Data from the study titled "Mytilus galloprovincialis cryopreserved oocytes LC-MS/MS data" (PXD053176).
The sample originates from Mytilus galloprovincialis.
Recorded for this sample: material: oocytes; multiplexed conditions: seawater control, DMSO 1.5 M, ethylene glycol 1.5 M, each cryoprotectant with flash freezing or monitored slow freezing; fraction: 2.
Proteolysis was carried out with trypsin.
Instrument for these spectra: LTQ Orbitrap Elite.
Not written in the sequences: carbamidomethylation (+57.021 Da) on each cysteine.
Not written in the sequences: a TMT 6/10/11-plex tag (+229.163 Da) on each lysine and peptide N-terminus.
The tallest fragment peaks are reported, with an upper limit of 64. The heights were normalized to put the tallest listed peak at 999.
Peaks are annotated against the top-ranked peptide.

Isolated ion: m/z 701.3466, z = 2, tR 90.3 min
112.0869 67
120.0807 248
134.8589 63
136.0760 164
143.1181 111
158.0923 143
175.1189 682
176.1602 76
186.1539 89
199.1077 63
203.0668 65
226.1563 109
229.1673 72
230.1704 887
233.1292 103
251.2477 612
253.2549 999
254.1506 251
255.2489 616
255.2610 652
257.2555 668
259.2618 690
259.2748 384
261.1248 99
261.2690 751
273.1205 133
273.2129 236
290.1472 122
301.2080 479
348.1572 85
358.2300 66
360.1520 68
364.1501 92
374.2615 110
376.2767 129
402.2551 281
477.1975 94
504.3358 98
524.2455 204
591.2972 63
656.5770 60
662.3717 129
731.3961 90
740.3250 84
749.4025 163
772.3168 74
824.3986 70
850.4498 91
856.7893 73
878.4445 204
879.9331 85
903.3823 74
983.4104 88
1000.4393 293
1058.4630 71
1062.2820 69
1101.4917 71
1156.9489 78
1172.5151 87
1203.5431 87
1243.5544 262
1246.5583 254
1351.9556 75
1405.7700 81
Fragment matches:
- y1 +R, 175.1189
- y2 +D, 290.1472
- y4 +FS, 524.2455
- y6 +SE, 740.3250
- y7 +Y, 903.3823
- y8 +P, 1000.4393
- y9 +T, 1101.4917
- b1 +A, 301.2080
- b2 +T, 402.2551
- b4 +PY, 662.3717
- b5 +S, 749.4025
- b6 +E, 878.4445
- y1-NH3, 158.0923
- y2-NH3, 273.1205
- y3-NH3, 360.1520
- y8-NH3, 983.4104
- b5-H2O, 731.3961
- a1, 273.2129
- a2, 374.2615
- a6, 850.4498
- int. PYS, 348.1572
- int. SEF, 364.1501
- int. PYSE, 477.1975
- imm(R-NH3), 112.0869
- imm(F), 120.0807
- imm(Y), 136.0760
- tag ion, 230.1704
Best hit: ATPYSEFSDR, 99%
Mods: only the fixed ones
Formula: C59[13C]4H93N14[15N]O21
Calculated mass: 1400.6775 Da
Error: +0.8 ppm
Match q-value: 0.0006
Measured neutral mass: 1400.679 Da
Residues the ladder does not order: F7-S8